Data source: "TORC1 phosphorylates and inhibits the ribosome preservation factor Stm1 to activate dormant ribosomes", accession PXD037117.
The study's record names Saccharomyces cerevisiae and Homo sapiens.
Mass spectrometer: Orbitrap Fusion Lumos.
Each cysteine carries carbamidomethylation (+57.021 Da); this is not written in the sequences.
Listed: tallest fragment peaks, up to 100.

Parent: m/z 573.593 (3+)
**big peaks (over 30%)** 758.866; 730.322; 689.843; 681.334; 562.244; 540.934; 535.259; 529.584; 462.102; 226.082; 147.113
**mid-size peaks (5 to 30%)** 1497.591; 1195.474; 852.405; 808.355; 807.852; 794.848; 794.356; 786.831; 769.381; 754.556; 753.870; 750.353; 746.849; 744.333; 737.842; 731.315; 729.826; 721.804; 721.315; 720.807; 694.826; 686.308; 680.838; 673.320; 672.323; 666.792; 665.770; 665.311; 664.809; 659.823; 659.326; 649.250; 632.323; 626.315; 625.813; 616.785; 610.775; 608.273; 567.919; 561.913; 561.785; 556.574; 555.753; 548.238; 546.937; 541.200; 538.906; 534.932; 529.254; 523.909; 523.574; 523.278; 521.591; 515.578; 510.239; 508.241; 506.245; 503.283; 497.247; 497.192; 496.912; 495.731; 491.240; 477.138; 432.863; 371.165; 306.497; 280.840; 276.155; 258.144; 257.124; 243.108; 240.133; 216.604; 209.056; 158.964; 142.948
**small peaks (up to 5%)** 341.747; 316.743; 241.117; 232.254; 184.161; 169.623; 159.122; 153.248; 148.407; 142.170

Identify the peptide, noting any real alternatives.
- NQQQRQS[+79.9663]HENIEK 0.99

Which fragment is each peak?
y1 at 147.113, b2-NH3 at 226.082, b2 at 243.108, y2-H2O at 258.144, y2 at 276.155, b3 at 371.165, y4 at 503.283, precursor-H3PO4+++ at 540.934, y9-H3PO4++ at 561.785, precursor-NH3+++ at 567.919, y9++ at 610.775, b10-H3PO4++ at 616.785, y10-H3PO4++ at 625.813, y10-H3PO4++ isotope at 626.315, y5 at 632.323, b10++ at 665.770, b11-H3PO4++ at 673.320, y11-H3PO4++ at 689.843, y11-H2O++ at 729.826, y11-NH3++ at 730.322, b12-H3PO4++ at 737.842, y12-H3PO4++ at 753.870, y6 at 769.381, b12++ at 786.831, y12-NH3++ at 794.356, y12-NH3++ isotope at 794.848, b7-H3PO4 at 852.405

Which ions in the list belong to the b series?
b2, b3, b10 and b12.

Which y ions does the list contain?
y1, y2, y4, y5, y6 and y9.

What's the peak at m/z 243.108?
The peak at m/z 243.108 is assigned to b2, which represents the first 2 residues (NQ), charge 1+.